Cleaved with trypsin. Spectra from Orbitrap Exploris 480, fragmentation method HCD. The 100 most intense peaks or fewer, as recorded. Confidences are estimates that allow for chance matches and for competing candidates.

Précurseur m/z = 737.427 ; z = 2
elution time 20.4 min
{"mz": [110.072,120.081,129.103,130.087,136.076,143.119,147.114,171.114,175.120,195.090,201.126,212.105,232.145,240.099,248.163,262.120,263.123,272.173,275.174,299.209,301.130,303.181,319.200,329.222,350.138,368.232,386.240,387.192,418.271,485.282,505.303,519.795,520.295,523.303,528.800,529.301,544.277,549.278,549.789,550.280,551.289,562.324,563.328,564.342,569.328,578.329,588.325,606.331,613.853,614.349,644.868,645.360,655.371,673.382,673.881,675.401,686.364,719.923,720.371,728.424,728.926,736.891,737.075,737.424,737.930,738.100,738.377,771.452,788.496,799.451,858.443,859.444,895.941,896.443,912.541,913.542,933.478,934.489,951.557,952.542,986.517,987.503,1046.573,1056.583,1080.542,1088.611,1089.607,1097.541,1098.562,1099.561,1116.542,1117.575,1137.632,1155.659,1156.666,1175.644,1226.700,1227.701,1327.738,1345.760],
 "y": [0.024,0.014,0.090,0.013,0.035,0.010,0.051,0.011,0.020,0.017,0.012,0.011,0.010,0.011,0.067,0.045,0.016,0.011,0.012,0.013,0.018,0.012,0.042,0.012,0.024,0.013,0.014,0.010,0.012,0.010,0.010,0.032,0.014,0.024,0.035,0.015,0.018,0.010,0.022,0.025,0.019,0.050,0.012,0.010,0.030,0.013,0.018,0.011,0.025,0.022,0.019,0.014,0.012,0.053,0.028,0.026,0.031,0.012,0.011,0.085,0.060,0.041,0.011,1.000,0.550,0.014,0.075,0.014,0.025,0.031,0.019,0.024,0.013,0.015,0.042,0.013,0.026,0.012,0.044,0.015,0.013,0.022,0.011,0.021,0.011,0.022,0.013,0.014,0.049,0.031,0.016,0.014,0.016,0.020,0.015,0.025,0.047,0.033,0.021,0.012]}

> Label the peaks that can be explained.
{"737.424": "precursor²⁺", "737.930": "precursor²⁺ 13C", "129.103": "y1-H2O", "728.424": "precursor-H2O²⁺", "248.163": "y2", "728.926": "precursor-H2O²⁺ 13C", "673.382": "y13²⁺", "147.114": "y1", "562.324": "y6", "1226.700": "b12", "951.557": "y9", "319.200": "y3", "912.541": "b8", "528.800": "b10²⁺", "136.076": "immonium Y", "1227.701": "b12 13C", "519.795": "b10-H2O²⁺", "686.364": "b6", "799.451": "b7", "569.328": "b11-H2O²⁺", "673.881": "y13²⁺ 13C", "675.401": "y7", "1175.644": "y11", "613.853": "b12²⁺", "788.496": "y8", "523.303": "b5", "110.072": "immonium H", "614.349": "b12²⁺ 13C", "1088.611": "y10", "1327.738": "b13", "1056.583": "b10", "1155.659": "b11", "644.868": "y12²⁺", "301.130": "HY internal", "588.325": "y11²⁺", "1137.632": "b11-H2O", "952.542": "b9-NH3", "1156.666": "b11 13C", "529.301": "b10²⁺ 13C", "520.295": "b10-H2O²⁺ 13C", "386.240": "b4", "771.452": "y8-NH3", "578.329": "b11²⁺", "1089.607": "y10 13C", "299.209": "b3", "130.087": "y1-NH3", "913.542": "b8 13C", "368.232": "b4-H2O", "655.371": "b13-H2O²⁺", "1345.760": "y13", "418.271": "y4", "201.126": "LS internal", "563.328": "y6 13C", "171.114": "GL internal", "505.303": "y5", "143.119": "GL-CO internal", "485.282": "b9²⁺"}

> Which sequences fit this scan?
1) KGLSHYLIGSVATK: almost certain, 99%